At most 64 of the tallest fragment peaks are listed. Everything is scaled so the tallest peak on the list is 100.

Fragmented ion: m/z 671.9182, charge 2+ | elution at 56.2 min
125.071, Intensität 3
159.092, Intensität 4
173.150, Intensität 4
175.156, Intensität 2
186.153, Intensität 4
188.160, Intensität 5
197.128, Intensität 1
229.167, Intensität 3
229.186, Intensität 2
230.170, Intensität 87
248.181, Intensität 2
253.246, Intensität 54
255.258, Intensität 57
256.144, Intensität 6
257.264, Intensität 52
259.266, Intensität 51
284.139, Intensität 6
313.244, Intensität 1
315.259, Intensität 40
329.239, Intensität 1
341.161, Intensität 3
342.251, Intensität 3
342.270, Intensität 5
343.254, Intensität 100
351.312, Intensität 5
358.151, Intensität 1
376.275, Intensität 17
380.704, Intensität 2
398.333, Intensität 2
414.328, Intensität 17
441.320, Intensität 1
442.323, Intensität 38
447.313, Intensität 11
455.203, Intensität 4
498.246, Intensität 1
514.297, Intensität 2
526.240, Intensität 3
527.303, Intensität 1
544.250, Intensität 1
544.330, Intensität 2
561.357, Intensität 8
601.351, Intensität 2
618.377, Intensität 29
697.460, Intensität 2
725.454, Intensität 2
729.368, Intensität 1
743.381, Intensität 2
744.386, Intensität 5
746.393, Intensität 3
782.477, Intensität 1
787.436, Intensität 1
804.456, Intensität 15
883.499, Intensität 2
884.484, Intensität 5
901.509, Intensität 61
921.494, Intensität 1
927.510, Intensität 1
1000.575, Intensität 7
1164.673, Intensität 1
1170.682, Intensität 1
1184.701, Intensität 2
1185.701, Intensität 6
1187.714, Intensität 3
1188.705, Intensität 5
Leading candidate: (tmt)-LVPWGNAK(tmt)
Match confidence: 99%
PTMs: a TMT 6/10/11-plex tag on the N-terminus and a TMT 6/10/11-plex tag on K8
Formula: C58[13C]8H105N13[15N]2O14
Theoretical neutral mass: 1341.8175 Da
Bonds covered: 7 of 7
Precursor neutral mass: 1341.822 Da
Residues the ladder does not order: none
Peak labels:
mz,ion
343.254,b1
230.170,tag ion
901.509,y6
315.259,a1
442.323,b2
618.377,y4
376.275,y1
414.328,a2
804.456,y5
447.313,y2
561.357,y3
1000.575,y7
284.139,int(PW)
256.144,int(PW-CO)
884.484,y6-NH3
159.092,immonium W
455.203,int(PWGN)
341.161,int(PWG)
526.240,int(PWGNA)
697.460,a4
601.351,y4-NH3
725.454,b4
544.330,y3-NH3
358.151,int(WGN)
782.477,b5
197.128,int(VP)
787.436,y5-NH3

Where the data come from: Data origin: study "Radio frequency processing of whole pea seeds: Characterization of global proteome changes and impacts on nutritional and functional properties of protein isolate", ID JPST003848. Source organism: Lathyrus oleraceus subsp. oleraceus. Protein isolate from pea seeds, TMT labelling, fractionation into 8 fractions per plex, LC-MS/MS on Q Exactive. Sample conditions: material: seed protein isolate. The digest was prepared with trypsin. Instrument used: Q Exactive.